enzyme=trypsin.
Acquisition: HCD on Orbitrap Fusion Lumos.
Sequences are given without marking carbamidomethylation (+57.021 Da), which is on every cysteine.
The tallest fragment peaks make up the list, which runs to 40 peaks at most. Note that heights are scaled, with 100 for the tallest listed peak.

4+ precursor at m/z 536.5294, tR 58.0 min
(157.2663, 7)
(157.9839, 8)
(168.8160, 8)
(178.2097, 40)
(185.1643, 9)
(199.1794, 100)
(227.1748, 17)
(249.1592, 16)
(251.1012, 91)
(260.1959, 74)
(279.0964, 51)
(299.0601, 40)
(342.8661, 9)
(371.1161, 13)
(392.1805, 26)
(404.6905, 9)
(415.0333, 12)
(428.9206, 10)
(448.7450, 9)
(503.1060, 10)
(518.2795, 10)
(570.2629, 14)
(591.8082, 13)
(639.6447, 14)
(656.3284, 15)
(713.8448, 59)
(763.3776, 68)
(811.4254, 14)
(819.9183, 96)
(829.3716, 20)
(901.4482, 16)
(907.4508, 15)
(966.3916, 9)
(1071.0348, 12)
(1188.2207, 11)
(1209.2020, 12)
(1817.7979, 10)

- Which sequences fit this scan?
  LIDYLVDEFKKESGMDLK, very strong, 99%

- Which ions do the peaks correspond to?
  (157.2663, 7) ?
(157.9839, 8) ?
(168.8160, 8) ?
(178.2097, 40) ?
(185.1643, 9) ?
(199.1794, 100) a2+
(227.1748, 17) b2+
(249.1592, 16) ?
(251.1012, 91) int(DY-CO)
(260.1959, 74) y2+
(279.0964, 51) int(DY)
(299.0601, 40) ?
(342.8661, 9) ?
(371.1161, 13) ?
(392.1805, 26) int(IDY)
(404.6905, 9) ?
(415.0333, 12) ?
(428.9206, 10) ?
(448.7450, 9) ?
(503.1060, 10) ?
(518.2795, 10) y9++
(570.2629, 14) ?
(591.8082, 13) y10++
(639.6447, 14) y16+++
(656.3284, 15) y11++
(713.8448, 59) y12++
(763.3776, 68) y13++
(811.4254, 14) ?
(819.9183, 96) y14++
(829.3716, 20) ?
(901.4482, 16) y15++
(907.4508, 15) y8+
(966.3916, 9) ?
(1071.0348, 12) ?
(1188.2207, 11) ?
(1209.2020, 12) ?
(1817.7979, 10) ?

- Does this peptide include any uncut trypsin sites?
  2 missed, following K10 and K11.